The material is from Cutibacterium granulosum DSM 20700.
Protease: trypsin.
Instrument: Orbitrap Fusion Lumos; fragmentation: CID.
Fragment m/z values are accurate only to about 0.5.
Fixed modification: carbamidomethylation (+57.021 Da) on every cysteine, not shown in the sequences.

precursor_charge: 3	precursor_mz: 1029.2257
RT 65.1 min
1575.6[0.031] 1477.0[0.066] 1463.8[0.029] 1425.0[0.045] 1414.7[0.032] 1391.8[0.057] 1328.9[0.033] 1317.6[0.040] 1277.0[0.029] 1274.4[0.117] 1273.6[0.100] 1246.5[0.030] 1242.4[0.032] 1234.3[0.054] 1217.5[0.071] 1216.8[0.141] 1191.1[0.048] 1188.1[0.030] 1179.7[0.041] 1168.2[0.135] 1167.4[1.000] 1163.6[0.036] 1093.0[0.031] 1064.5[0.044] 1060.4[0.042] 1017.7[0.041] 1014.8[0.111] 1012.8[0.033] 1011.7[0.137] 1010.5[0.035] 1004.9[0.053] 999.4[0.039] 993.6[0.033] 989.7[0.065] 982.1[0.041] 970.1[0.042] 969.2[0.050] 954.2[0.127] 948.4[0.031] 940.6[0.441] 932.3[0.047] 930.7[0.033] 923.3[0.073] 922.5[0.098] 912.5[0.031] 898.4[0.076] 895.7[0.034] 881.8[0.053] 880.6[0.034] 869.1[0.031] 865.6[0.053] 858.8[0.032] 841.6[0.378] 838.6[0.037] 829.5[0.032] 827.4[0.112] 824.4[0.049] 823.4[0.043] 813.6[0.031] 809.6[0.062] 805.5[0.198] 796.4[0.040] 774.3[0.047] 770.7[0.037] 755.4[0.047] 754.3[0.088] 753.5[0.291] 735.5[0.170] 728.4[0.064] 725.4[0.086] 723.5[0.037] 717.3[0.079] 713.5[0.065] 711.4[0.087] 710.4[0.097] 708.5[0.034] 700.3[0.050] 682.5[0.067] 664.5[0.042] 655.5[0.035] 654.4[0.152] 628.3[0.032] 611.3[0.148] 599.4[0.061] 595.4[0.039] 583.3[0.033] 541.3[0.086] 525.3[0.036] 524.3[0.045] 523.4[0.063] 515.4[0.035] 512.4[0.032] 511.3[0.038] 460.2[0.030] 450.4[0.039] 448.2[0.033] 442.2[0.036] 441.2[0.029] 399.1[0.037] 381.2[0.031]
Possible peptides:
  AAPSTILVPVETPSIPPAADEQSVAAELRR, probability 90%
Modifications: none; Formula: C135H225N37O45; Bonds covered: 6 of 29; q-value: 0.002
Interpreted peaks:
1167.4	y22^2+
753.5	b8
805.5	y15^2+
735.5	b8-H2O
654.4	b7
1216.8	y23^2+
1011.7	y9-H2O
954.2	y18^2+
827.4	b17-H2O^2+ or b17-NH3^2+
1273.6	y11
754.3	b8 iso1
541.3	b6
725.4	a8
1179.7	b12
655.5	b7 iso1
1012.8	y9-H2O iso1